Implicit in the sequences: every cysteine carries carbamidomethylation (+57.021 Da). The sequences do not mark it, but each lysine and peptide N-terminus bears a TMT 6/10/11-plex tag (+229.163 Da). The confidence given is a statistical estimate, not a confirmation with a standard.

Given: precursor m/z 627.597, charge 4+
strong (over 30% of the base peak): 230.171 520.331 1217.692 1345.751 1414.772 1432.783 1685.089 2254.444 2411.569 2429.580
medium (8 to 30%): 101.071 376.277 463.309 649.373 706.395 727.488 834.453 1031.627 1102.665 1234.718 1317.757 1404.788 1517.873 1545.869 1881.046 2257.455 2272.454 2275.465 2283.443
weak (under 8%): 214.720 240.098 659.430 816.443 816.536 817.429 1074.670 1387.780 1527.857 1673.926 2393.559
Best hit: TQKTGGADQSLQQGEGSK
Reliability: near certain
Matched intensity: 66% | Backbone bonds with an ion: 13 of 17 | From protein: Signal recognition particle 19 kDa protein (SRP19, P09132) | Protein positions: 119-136 | Species: Homo sapiens | Precursor neutral mass: 2506.359 Da
Ions assigned:
- Q immonium, 101.071
- cleaved tag, 230.171
- y1, 376.277
- y2, 463.309
- y3, 520.331
- y4, 649.373
- y5, 706.395
- y6-H2O, 816.443
- b3, 816.536
- y6-NH3, 817.429
- y6, 834.453
- b6, 1031.627
- a7, 1074.670
- b7, 1102.665
- b8, 1217.692
- a9, 1317.757
- b9, 1345.751
- a10, 1404.788
- b10-H2O, 1414.772
- b10, 1432.783
- a11, 1517.873
- b11-H2O, 1527.857
- b11, 1545.869
- b12, 1673.926

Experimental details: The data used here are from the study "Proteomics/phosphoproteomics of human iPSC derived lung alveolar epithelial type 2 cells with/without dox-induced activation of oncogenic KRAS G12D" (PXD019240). The sample originates from Homo sapiens. Experimental condition: strain: iPSC line with NKX2-1 GFP and SFTPC tdTomato reporters; material: iPSC-derived alveolar epithelial type 2 cells; genotype: doxycycline-inducible KRAS G12D in AAVS1; extract: whole proteome; tmt mix: doxycycline vs vehicle. Proteins were cut into peptides with trypsin. Instrument: Q Exactive HF-X. Where isotope peaks gave a fragment's charge, it was converted to its singly charged m/z.